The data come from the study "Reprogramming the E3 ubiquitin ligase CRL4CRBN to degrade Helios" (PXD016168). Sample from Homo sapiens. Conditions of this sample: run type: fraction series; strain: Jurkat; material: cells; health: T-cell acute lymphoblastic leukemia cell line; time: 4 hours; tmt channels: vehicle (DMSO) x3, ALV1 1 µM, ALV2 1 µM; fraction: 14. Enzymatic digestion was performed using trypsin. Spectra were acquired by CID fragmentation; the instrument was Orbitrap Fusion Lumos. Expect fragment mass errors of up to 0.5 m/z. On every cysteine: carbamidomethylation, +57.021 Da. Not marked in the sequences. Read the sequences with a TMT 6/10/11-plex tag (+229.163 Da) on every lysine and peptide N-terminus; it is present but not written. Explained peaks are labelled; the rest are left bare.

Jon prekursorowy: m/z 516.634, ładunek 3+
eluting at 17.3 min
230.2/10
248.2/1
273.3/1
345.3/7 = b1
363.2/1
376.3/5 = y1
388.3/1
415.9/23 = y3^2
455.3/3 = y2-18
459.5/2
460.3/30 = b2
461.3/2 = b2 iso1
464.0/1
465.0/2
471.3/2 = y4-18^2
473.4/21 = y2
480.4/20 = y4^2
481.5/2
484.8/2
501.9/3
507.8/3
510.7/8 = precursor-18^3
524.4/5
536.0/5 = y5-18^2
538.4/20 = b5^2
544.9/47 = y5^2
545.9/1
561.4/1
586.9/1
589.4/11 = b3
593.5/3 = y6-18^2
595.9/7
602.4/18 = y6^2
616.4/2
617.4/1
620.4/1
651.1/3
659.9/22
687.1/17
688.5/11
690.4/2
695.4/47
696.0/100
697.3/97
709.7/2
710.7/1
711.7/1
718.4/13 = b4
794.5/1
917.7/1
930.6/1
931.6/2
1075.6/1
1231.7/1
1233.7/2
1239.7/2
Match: DDEEKPK
ID confidence: 99%
Elemental formula: C59[13C]12H117N12[15N]3O22 | Calculated mass: 1546.8811 Da | Matched intensity: 40% | Backbone bonds with an ion: 6 of 6 | Observed mass: 1546.880 Da